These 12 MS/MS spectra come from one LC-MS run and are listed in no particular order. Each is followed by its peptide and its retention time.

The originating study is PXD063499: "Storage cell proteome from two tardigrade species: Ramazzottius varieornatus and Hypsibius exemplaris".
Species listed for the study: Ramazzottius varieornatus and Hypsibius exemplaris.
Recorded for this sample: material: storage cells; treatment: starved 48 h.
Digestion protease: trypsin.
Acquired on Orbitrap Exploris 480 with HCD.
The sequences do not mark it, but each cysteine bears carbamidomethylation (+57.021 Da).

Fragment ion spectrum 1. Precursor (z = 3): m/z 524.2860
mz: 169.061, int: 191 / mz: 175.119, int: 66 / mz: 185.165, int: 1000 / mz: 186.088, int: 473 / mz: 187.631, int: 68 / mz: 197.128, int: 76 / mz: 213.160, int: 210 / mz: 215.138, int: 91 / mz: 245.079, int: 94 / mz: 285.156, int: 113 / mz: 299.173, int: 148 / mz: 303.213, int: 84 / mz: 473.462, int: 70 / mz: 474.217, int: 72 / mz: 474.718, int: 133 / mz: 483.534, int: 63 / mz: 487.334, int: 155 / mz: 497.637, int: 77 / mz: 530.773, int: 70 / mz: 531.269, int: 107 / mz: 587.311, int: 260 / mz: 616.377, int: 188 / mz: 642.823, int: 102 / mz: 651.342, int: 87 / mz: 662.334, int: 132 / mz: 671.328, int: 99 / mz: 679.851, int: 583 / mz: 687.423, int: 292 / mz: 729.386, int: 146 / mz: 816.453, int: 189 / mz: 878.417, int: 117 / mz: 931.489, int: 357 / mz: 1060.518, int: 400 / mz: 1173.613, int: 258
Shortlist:
- LVGQLEDEAEALRK (99%)
Peak assignments:
303.213	y2
487.334	y4
616.377	y5
687.423	y6
816.453	y7
931.489	y8
1060.518	y9
530.773	y9²⁺
1173.613	y10
587.311	y10²⁺
651.342	y11²⁺
679.851	y12²⁺
729.386	y13²⁺
213.160	b2
642.823	y11-NH3²⁺
671.328	y12-NH3²⁺
185.165	a2
186.088	int. GQ
245.079	int. ED
285.156	int. VGQ
299.173	int. GQL
RT: 69.9 min

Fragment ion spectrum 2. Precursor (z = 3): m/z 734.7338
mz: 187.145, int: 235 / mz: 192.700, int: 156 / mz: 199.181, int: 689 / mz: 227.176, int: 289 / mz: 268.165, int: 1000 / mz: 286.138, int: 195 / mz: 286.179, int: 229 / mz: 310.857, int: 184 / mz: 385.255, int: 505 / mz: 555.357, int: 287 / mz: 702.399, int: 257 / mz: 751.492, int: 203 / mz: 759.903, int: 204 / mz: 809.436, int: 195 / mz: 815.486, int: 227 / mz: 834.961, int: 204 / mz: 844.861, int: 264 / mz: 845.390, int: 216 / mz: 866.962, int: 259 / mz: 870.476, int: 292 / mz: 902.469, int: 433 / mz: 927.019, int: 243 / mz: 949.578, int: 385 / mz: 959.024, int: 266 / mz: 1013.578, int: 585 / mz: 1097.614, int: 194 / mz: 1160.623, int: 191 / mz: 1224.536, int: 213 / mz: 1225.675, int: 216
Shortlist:
- ATLLADVKTEM[Oxidation]PTIM[Oxidation]GIPIR (99%)
Peak assignments:
385.255	y3
555.357	y5
702.399	y6
815.486	y7
1013.578	y9
1160.623	y10
759.903	y13²⁺
809.436	y14²⁺
866.962	y15²⁺
902.469	y16²⁺
959.024	y17²⁺
286.179	b3
949.578	y9-CH4SO
870.476	y16-CH4SO²⁺
927.019	y17-CH4SO²⁺
268.165	b3-H2O
199.181	int. LL-CO
227.176	int. LL
286.138	int. ADV
RT: 87.6 min

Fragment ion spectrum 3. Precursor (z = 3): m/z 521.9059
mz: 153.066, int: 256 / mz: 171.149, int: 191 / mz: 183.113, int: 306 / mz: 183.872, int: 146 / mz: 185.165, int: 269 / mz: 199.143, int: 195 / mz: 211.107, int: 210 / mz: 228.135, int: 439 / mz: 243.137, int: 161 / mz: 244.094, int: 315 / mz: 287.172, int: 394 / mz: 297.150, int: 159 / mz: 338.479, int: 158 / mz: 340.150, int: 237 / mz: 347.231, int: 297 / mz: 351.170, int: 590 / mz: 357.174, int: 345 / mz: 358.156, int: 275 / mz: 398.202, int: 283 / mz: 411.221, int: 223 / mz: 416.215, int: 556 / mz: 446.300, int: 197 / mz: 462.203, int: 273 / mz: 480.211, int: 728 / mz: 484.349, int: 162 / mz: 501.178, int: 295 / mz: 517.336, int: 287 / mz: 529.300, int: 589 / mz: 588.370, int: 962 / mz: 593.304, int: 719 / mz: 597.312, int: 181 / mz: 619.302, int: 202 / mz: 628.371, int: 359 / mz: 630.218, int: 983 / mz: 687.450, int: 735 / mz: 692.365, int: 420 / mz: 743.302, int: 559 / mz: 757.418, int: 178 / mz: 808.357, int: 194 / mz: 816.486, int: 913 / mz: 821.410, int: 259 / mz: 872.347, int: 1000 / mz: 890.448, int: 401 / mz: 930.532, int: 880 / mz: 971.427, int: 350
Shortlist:
- TM[Oxidation]HDELEVIEGM[Oxidation]K (99%)
Peak assignments:
351.170	y3
480.211	y4
593.304	y5
297.150	y5²⁺
692.365	y6
821.410	y7
501.178	b4
630.218	b5
743.302	b6
872.347	b7
971.427	b8
287.172	y3-CH4SO
416.215	y4-CH4SO
462.203	y4-H2O
529.300	y5-CH4SO
628.371	y6-CH4SO
358.156	a3
RT: 55.2 min

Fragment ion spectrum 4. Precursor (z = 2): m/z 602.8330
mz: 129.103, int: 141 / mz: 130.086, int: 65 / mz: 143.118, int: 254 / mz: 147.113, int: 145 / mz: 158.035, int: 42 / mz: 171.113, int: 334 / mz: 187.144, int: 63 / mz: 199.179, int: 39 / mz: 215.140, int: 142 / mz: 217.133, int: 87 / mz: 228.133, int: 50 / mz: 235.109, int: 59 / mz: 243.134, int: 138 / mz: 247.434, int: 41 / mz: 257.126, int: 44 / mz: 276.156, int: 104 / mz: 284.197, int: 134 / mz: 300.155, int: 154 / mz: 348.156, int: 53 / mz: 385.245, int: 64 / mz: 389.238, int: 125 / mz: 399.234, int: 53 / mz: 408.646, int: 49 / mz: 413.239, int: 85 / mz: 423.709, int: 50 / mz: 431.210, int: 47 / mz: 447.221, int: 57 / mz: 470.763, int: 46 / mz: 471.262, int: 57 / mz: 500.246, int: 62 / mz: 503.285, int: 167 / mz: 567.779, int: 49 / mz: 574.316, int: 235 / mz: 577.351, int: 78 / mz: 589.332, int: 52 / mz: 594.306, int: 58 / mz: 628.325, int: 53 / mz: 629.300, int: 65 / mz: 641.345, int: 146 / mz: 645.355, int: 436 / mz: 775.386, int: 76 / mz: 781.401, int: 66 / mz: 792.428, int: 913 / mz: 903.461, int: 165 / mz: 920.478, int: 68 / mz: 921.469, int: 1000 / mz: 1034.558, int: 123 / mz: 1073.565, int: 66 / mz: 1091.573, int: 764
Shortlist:
- IGIEFAANLEK (99%)
Peak assignments:
147.113	y1
276.156	y2
389.238	y3
503.285	y4
574.316	y5
645.355	y6
792.428	y7
921.469	y8
1034.558	y9
1091.573	y10
171.113	b2
284.197	b3
413.239	b4
129.103	y1-H2O
130.086	y1-NH3
628.325	y6-NH3
775.386	y7-NH3
903.461	y8-H2O
1073.565	y10-H2O
143.118	a2
385.245	a4
215.140	int. IE-CO
228.133	int. NL
243.134	int. IE
257.126	int. AAN
300.155	int. GIE
348.156	int. EFA
447.221	int. GIEF
RT: 84.3 min

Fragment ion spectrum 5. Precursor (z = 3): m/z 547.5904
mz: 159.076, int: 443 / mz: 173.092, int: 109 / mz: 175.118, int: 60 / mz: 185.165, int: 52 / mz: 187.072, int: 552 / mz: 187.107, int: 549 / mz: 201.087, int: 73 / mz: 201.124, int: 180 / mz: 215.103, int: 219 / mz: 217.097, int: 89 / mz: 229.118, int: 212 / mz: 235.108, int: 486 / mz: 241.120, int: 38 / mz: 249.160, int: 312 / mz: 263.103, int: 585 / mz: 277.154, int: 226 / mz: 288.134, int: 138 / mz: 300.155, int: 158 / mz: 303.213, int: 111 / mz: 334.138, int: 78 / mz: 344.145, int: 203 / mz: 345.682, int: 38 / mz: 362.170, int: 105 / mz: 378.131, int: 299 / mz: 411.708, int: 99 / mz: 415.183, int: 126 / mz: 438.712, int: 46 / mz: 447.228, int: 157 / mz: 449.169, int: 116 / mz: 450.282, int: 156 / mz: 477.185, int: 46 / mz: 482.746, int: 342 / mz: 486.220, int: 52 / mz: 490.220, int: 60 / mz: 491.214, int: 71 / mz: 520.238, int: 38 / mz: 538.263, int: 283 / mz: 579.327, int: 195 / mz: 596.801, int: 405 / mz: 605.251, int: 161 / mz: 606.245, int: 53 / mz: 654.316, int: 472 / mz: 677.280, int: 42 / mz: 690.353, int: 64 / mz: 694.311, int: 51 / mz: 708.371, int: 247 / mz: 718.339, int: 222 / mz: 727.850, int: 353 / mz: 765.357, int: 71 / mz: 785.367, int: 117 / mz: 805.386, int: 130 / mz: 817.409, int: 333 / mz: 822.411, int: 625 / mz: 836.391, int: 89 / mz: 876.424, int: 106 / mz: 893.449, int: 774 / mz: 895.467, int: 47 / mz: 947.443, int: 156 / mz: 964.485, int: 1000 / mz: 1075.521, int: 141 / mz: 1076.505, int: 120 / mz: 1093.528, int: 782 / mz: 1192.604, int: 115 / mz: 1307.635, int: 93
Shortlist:
- ADFDVEAANEEFRK (99%)
Peak assignments:
303.213	y2
450.282	y3
579.327	y4
708.371	y5
822.411	y6
411.708	y6²⁺
893.449	y7
447.228	y7²⁺
964.485	y8
482.746	y8²⁺
1093.528	y9
1192.604	y10
596.801	y10²⁺
1307.635	y11
654.316	y11²⁺
727.850	y12²⁺
785.367	y13²⁺
187.072	b2
334.138	b3
449.169	b4
677.280	b6
690.353	y5-H2O
345.682	y5-H2O²⁺
805.386	y6-NH3
876.424	y7-NH3
438.712	y7-NH3²⁺
1075.521	y9-H2O
1076.505	y9-NH3
538.263	y9-H2O²⁺
159.076	a2
173.092	int. EA-CO
187.107	int. DV-CO
201.087	int. EA
201.124	int. VE-CO
215.103	int. DV
229.118	int. VE
235.108	int. DF-CO
263.103	int. DF
300.155	int. VEA
344.145	int. DVE
362.170	int. FDV
378.131	int. DFD
415.183	int. DVEA
491.214	int. FDVE
RT: 65.6 min

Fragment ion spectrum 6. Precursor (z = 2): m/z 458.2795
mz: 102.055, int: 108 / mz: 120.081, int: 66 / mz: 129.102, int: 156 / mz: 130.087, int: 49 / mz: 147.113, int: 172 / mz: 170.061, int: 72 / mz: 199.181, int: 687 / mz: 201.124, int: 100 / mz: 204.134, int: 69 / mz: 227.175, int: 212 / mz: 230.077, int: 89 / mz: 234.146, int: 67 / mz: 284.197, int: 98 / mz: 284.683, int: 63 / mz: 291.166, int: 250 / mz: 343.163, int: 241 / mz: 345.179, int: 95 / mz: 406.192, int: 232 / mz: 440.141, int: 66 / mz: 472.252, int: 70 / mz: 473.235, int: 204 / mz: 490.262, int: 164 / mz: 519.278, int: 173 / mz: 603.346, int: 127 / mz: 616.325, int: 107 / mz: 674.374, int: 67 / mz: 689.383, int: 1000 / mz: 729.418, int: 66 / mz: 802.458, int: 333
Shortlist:
- ILGLIDSGK (99%)
Peak assignments:
147.113	y1
204.134	y2
291.166	y3
406.192	y4
519.278	y5
689.383	y7
802.458	y8
227.175	b2
284.197	b3
129.102	y1-H2O
130.087	y1-NH3
199.181	a2
RT: 71.0 min

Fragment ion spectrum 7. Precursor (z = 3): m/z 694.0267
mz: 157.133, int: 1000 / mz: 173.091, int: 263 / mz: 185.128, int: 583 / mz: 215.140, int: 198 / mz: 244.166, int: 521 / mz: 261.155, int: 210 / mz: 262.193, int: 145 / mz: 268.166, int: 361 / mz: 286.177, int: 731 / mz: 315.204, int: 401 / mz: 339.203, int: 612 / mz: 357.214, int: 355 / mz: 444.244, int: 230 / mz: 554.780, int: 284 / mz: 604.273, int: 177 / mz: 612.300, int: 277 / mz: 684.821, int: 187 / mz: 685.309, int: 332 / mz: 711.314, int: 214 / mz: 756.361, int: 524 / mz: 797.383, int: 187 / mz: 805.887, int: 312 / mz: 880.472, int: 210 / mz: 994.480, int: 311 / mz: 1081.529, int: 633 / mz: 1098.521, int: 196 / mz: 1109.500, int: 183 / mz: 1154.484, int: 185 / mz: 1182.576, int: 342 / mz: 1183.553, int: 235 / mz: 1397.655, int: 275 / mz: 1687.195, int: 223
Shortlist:
- ALTALVNGSATSNDAHLEAPK (99%)
Peak assignments:
244.166	y2
315.204	y3
444.244	y4
994.480	y9
1081.529	y10
1182.576	y11
1397.655	y14
756.361	y15²⁺
805.887	y16²⁺
185.128	b2
286.177	b3
357.214	b4
797.383	y16-NH3²⁺
268.166	b3-H2O
339.203	b4-H2O
157.133	a2
173.091	int. TA
215.140	int. LT
RT: 63.9 min

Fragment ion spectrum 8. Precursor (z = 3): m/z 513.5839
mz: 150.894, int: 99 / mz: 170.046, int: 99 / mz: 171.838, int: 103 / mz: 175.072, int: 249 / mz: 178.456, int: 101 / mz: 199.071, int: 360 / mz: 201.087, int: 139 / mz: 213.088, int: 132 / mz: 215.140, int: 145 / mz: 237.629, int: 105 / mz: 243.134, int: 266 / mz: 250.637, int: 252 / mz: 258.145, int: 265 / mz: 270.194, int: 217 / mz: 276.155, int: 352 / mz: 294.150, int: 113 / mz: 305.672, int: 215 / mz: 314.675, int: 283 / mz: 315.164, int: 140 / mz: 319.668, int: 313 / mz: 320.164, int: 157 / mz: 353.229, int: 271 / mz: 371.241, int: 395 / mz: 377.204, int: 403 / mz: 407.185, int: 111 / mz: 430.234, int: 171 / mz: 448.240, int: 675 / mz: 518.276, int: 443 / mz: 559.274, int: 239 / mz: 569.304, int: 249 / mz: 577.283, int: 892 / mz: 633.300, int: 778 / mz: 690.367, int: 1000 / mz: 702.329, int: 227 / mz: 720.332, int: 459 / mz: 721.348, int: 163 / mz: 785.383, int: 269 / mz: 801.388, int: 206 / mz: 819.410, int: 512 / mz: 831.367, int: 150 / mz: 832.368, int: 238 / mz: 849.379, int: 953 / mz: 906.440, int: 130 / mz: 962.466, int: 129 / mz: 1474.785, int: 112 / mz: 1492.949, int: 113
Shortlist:
- RLTM[Oxidation]DSELEATEK (99%)
Peak assignments:
276.155	y2
377.204	y3
448.240	y4
577.283	y5
690.367	y6
819.410	y7
906.440	y8
270.194	b2
371.241	b3
518.276	b4
633.300	b5
720.332	b6
849.379	b7
962.466	b8
258.145	y2-H2O
430.234	y4-H2O
559.274	y5-H2O
353.229	b3-H2O
250.637	b4-H2O²⁺
569.304	b5-CH4SO
702.329	b6-H2O
785.383	b7-CH4SO
831.367	b7-H2O
201.087	int. EA
215.140	int. LT
243.134	int. EL
RT: 35.1 min

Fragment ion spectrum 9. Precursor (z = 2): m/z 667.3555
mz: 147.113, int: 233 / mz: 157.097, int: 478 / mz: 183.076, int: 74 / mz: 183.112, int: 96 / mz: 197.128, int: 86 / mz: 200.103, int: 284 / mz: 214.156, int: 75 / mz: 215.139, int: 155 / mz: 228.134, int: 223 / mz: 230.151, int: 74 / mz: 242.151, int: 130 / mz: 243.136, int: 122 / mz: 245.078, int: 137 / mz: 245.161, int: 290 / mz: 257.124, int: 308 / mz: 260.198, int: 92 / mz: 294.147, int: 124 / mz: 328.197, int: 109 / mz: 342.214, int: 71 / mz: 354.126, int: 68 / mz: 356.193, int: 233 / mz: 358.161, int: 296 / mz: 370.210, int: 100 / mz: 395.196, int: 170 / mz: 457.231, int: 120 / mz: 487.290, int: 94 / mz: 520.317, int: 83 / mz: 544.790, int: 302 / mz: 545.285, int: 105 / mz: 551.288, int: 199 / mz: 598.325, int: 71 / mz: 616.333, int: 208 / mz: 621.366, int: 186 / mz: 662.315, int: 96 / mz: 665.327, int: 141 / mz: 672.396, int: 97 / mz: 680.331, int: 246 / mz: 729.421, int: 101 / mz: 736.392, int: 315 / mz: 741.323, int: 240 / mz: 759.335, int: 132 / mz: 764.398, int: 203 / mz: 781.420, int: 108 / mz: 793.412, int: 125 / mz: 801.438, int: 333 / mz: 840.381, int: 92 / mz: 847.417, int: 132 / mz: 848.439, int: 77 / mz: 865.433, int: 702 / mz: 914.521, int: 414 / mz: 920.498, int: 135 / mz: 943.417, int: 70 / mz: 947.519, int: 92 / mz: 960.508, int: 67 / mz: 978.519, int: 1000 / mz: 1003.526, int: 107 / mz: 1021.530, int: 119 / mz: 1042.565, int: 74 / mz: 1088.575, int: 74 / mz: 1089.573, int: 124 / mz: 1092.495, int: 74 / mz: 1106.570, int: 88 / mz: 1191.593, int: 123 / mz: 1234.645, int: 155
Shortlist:
- VGAQLEDTM[Oxidation]LIK (99%)
Peak assignments:
147.113	y1
260.198	y2
520.317	y4
621.366	y5
736.392	y6
865.433	y7
978.519	y8
1106.570	y9
1234.645	y11
157.097	b2
228.134	b3
356.193	b4
598.325	b6
672.396	y6-CH4SO
801.438	y7-CH4SO
847.417	y7-H2O
914.521	y8-CH4SO
960.508	y8-H2O
1088.575	y9-H2O
544.790	y9-H2O²⁺
545.285	y9-NH3²⁺
943.417	b9-H2O
328.197	a4
200.103	int. AQ
214.156	int. QL-CO
215.139	int. LE-CO
242.151	int. QL
243.136	int. LE
245.078	int. ED
257.124	int. GAQ
358.161	int. LED
370.210	int. GAQL
RT: 65.7 min

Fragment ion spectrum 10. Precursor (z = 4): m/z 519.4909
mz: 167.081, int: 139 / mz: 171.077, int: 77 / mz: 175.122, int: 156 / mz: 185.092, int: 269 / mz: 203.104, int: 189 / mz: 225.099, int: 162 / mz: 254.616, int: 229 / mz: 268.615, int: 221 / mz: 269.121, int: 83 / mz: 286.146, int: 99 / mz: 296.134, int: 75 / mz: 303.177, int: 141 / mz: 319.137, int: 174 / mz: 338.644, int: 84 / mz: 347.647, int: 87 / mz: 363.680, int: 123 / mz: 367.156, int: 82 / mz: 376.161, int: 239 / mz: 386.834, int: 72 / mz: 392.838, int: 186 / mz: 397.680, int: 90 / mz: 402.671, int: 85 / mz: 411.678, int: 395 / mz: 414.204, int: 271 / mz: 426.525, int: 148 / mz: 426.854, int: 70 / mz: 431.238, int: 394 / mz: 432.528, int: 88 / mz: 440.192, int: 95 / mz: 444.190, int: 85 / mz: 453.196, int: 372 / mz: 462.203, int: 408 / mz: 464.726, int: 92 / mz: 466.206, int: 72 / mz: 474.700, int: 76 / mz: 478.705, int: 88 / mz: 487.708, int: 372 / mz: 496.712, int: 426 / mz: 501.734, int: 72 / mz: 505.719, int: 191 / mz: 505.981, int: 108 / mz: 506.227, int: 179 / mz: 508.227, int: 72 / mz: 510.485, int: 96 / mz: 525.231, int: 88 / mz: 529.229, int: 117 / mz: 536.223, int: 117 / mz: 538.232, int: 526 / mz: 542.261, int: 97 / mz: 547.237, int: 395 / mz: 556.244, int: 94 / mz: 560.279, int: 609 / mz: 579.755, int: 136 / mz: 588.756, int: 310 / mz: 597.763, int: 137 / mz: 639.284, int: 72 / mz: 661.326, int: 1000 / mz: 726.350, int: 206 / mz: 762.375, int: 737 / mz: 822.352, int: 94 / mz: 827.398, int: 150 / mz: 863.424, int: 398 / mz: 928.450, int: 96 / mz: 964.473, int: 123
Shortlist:
- HSSSHTGGATSTTTTTEQQR (99%)
Peak assignments:
175.122	y1
303.177	y2
431.238	y3
560.279	y4
661.326	y5
762.375	y6
863.424	y7
964.473	y8
225.099	b2
536.223	b5
268.615	b5²⁺
319.137	b6²⁺
347.647	b7²⁺
376.161	b8²⁺
822.352	b9
411.678	b9²⁺
462.203	b10²⁺
505.719	b11²⁺
556.244	b12²⁺
338.644	b7-H2O²⁺
367.156	b8-H2O²⁺
402.671	b9-H2O²⁺
453.196	b10-H2O²⁺
496.712	b11-H2O²⁺
547.237	b12-H2O²⁺
597.763	b13-H2O²⁺
508.227	a5
185.092	int. TT-H2O
203.104	int. TT
296.134	int. HTG
RT: 11.0 min

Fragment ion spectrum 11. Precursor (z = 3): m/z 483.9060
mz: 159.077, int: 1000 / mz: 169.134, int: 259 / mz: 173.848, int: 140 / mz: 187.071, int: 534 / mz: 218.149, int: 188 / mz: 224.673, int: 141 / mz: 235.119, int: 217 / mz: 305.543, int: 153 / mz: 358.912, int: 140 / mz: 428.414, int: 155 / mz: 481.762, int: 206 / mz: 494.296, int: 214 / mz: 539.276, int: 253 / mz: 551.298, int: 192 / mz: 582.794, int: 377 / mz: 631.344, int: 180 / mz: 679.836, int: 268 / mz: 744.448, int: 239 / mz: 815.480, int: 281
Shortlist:
- DAVSDM[Oxidation]ALHYLAK (99%)
Peak assignments:
218.149	y2
494.296	y4
631.344	y5
744.448	y6
815.480	y7
481.762	y8²⁺
539.276	y9²⁺
582.794	y10²⁺
187.071	b2
159.077	a2
RT: 76.2 min

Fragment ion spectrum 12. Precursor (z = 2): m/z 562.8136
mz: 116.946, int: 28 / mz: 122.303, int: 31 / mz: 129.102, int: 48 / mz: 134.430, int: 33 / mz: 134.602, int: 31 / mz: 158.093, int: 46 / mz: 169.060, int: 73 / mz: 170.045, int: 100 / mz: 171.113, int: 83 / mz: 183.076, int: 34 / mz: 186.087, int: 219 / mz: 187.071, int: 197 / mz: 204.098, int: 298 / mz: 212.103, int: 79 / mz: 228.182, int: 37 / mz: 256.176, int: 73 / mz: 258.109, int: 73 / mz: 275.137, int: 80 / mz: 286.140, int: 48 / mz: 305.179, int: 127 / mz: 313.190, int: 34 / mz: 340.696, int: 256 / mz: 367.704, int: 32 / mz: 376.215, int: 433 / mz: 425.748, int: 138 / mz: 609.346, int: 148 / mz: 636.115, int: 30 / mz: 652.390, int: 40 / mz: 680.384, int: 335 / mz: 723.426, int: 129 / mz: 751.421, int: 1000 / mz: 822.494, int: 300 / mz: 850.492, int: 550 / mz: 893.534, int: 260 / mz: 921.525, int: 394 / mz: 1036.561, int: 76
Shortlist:
- RVPQGAAAVANA (99%)
Peak assignments:
204.098	y2
275.137	y3
256.176	b2
609.346	b6
305.179	b6²⁺
680.384	b7
340.696	b7²⁺
751.421	b8
376.215	b8²⁺
850.492	b9
425.748	b9²⁺
921.525	b10
186.087	y2-H2O
187.071	y2-NH3
258.109	y3-NH3
367.704	b8-NH3²⁺
228.182	a2
652.390	a7
723.426	a8
822.494	a9
893.534	a10
171.113	int. AV
RT: 34.9 min